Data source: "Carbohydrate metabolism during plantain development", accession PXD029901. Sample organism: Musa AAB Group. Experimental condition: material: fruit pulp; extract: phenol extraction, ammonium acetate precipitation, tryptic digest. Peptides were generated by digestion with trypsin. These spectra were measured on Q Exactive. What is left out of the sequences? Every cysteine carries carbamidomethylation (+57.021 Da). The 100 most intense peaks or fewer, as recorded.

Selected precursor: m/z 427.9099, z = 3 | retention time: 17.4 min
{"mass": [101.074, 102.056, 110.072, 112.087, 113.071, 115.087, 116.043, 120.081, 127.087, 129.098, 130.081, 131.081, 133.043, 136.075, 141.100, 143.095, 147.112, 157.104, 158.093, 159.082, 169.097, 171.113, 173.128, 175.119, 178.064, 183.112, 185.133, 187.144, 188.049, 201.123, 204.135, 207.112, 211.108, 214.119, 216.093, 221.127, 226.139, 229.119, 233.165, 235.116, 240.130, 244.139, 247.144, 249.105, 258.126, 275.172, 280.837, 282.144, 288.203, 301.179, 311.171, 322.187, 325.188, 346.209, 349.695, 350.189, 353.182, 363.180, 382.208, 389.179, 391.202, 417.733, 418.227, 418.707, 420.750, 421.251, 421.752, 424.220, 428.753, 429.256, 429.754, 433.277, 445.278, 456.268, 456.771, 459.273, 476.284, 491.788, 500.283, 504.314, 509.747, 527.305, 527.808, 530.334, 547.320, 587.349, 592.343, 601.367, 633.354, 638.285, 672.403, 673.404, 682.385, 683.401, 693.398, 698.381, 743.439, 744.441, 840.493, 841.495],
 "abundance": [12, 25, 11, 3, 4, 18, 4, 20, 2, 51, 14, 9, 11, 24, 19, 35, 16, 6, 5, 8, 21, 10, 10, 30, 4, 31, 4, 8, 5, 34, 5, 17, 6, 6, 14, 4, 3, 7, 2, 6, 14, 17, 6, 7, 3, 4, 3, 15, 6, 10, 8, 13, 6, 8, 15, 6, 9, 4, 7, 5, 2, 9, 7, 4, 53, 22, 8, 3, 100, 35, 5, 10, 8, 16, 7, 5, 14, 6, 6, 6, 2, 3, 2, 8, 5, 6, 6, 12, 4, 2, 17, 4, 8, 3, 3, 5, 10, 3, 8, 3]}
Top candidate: EVAAAPAAAASKPK (firm)
Mods: none
Calculated monoisotopic mass: 1280.7089 Da
Mass error: -0.8 ppm
Matched intensity: 28%
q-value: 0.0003
Precursor neutral mass: 1280.708 Da
Annotated peaks: a1 102.056; y1 147.112; a2 201.123; b2-H2O 211.108; internal AAA 214.119; b2 229.119; b3-H2O 282.144; internal AAAP 311.171; b4-H2O 353.182; internal PAAAA 382.208; y9^2 420.750; y9^2 13C 421.251; y9^2 13C2 421.752; b5-H2O 424.220; y10^2 456.268; y10^2 13C 456.771; y11^2 491.788; y12^2 527.305; y12^2 13C 527.808; y5 530.334; y6 601.367; y7 672.403; y7 13C 673.404; y8 743.439; y8 13C 744.441; y9 840.493; y9 13C 841.495